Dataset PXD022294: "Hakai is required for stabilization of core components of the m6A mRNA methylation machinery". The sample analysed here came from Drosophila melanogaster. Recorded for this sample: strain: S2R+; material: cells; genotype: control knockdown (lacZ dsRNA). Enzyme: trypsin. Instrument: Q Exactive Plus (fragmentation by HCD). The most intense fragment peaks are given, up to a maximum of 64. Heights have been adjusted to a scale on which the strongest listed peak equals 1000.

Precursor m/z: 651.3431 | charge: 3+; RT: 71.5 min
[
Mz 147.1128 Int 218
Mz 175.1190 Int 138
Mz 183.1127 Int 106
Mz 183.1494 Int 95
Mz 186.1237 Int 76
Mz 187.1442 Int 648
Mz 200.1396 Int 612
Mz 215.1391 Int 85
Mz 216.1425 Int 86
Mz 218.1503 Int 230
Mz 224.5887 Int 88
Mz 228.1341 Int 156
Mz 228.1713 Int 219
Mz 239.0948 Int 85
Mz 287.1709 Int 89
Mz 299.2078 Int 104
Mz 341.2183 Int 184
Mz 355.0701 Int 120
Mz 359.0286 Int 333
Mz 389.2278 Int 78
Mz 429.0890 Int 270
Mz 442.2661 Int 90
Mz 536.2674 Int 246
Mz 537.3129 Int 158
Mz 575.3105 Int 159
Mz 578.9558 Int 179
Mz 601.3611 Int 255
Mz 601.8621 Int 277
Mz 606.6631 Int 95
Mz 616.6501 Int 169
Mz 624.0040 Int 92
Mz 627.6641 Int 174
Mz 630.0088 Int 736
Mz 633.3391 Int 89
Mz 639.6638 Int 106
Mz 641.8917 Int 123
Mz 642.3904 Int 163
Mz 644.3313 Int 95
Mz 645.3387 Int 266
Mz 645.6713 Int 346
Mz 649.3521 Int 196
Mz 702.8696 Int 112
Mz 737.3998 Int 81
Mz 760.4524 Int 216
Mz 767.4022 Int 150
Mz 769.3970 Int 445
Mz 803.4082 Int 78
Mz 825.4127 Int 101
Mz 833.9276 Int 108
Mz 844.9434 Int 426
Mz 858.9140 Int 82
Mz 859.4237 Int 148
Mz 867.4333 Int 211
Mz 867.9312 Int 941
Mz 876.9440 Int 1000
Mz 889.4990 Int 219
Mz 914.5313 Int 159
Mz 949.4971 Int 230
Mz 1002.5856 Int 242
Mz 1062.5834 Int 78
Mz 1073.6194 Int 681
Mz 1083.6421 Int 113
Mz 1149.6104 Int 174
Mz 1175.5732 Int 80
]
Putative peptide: AKSQGM[+15.9949]ALSLGDKISSSQK (99%)
Elemental formula: C80H142N24O30S
Monoisotopic mass: 1951.0044 Da
Mass error: +1.6 ppm
Share of listed intensity explained: 48%
Cleavages seen: 11 of 18
Measured neutral mass: 1951.007 Da
Residues whose order the peaks leave open: G5-L8, G11-D12, S15-Q18
Marked peaks:
147.1128	y1
536.2674	y5
649.3521	y6
389.2278	y7 2+
949.4971	y9
1062.5834	y10
1149.6104	y11
575.3105	y11 2+
769.3970	y15 2+
876.9440	y17 2+
627.6641	y18 3+
200.1396	b2
287.1709	b3
803.4082	b8
1175.5732	b12
737.3998	y15-CH4SO 2+
844.9434	y17-CH4SO 2+
867.9312	y17-H2O 2+
183.1127	b2-NH3
630.0088	parent-CH4SO 3+
645.3387	parent-H2O 3+
645.6713	parent-NH3 3+